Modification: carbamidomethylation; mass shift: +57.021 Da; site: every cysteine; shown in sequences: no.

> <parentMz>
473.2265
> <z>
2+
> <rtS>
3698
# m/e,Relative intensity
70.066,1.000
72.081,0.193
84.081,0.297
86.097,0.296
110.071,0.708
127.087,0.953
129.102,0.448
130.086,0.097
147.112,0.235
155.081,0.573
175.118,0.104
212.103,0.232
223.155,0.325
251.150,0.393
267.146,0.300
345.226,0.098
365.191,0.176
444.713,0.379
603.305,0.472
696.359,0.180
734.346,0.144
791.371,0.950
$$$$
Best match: GPGMEEGLR (prob. 99%)
Mods: none; Molecular formula: C38H64N12O14S; Calculated mass: 944.4386 Da; Cleavages seen: 6 of 8; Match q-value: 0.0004
Annotation:
m/z 175.118: y1
m/z 345.226: y3
m/z 603.305: y5
m/z 734.346: y6
m/z 791.371: y7
m/z 444.713: y8²⁺
m/z 155.081: b2
m/z 212.103: b3
m/z 127.087: a2
m/z 70.066: Imm-P
m/z 86.097: Imm-L/I

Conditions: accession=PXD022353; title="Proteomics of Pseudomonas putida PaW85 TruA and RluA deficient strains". The sample derives from Pseudomonas putida KT2440. Sample details: strain: PaW85 (KT2440 isogenic); material: whole cells; genotype: wild type; medium: M9 glucose + casamino acids; time: mid-log phase. Proteolytic enzyme: trypsin. Source instrument: LTQ Orbitrap XL.